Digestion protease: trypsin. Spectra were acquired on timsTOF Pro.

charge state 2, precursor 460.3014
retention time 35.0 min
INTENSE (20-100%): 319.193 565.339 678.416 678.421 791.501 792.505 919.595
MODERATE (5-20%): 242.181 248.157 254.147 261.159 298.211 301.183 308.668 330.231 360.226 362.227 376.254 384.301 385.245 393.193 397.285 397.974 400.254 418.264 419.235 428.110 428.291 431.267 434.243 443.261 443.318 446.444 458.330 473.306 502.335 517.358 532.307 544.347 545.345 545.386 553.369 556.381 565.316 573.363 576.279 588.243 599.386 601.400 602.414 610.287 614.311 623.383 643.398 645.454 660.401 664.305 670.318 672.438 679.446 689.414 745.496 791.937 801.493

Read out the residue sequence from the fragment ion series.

The precursor at m/z 460.3014, charge 2+, has a neutral mass of 918.588 Da.

y series, C-terminal residue first, counted from water plus a proton (19.018):
y2 248.157: +229.139 = a gap that may be K + T (this step gives no order)
y3 319.193: +71.036 = A
y4 418.264: +99.071 = V
y5 565.339: +147.075 = F
y6 678.421: +113.082 = L/I
y7 791.501: +113.080 = L/I
From the last y ion to the whole peptide (MH+): 128.09 = K

b-ion ladder, read starting at the N-terminus, from a single proton (1.007):
b2 242.181: +241.174 = a gap that may be K + L/I (this step gives no order)
b4 502.335: +260.154 = a gap that may be F + L/I (this step gives no order)
b5 601.400: +99.065 = V
b6 672.438: +71.038 = A
Final b -> MH+ less water: 229.15 = a gap that may be K + T (this step gives no order)

Partial sequence: KLLFVA(229.139 Da). L is written for L/I.

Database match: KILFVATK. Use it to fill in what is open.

TK weighs 229.143, for the gap of 229.139.
Calculated mass 918.590 Da; observed 918.588 Da.

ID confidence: 99%
Annotation:
242.181 b(2)
248.157 y(2)
301.183 y(3)-H2O
319.193 y(3)
360.226 internal-LFV
400.254 y(4)-H2O
418.264 y(4)
473.306 internal-ILFV
502.335 b(4)
565.339 y(5)
601.400 b(5)
660.401 y(6)-H2O
672.438 b(6)
678.421 y(6)
791.501 y(7)
919.595 p